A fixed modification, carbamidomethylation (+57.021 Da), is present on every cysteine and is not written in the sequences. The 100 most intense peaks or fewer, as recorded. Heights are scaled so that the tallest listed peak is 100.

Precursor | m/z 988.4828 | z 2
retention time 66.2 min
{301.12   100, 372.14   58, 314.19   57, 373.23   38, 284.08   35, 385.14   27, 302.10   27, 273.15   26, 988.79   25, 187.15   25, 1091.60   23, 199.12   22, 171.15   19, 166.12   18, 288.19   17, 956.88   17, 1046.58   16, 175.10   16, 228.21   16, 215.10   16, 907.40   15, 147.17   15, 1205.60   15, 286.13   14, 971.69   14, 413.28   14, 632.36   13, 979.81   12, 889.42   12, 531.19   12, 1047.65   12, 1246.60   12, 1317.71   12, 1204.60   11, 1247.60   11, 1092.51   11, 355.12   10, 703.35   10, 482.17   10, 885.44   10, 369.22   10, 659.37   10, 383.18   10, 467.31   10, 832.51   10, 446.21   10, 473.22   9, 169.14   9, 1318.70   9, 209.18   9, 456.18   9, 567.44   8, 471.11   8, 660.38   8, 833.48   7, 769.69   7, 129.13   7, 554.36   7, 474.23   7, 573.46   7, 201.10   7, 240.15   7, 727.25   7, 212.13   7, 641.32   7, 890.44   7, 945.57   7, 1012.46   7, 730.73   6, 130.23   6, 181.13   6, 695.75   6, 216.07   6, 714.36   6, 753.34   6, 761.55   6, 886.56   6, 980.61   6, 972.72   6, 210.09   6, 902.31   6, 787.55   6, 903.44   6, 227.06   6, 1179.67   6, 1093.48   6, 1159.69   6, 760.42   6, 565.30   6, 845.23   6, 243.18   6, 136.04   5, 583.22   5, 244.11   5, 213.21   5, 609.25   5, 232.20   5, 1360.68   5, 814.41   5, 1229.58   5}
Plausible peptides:
1. YHATGELLSDETIEELR (99%)
Modifications: none
Elemental formula: C85H134N22O32
Error: -1.2 ppm
Explained intensity: 28%
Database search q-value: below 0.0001
Source protein: 3-isopropylmalate dehydrogenase (leuB, I7G821)
Protein's organism: Mycolicibacterium smegmatis
Order taken from the database: Y1-H2, G5-E6, S9-D10, T12-E15
Fragment matches: b2 301.12; b3 372.14; a2 273.15; y9 1091.60; y2 288.19; y1 175.10; y7 889.42; y11 1317.71; y10 1204.60; y9 13C 1092.51; b8 885.44; y5 or b6 659.37; b4 473.22; y11 13C 1318.70; b4-NH3 456.18; y7 13C 890.44; b8 13C 886.56; y6 760.42

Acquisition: Organism: Mycolicibacterium smegmatis. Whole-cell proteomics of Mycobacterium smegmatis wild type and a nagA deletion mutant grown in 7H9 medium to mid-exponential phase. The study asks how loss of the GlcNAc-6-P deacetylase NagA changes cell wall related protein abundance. Sample details: material: whole cells; medium: Middlebrook 7H9; time: mid-exponential phase (OD600 0.8); genotype: nagA deletion mutant. The digest was prepared with trypsin. These spectra were measured on Orbitrap Fusion. Low-resolution MS/MS; allow 0.5 m/z on fragment masses.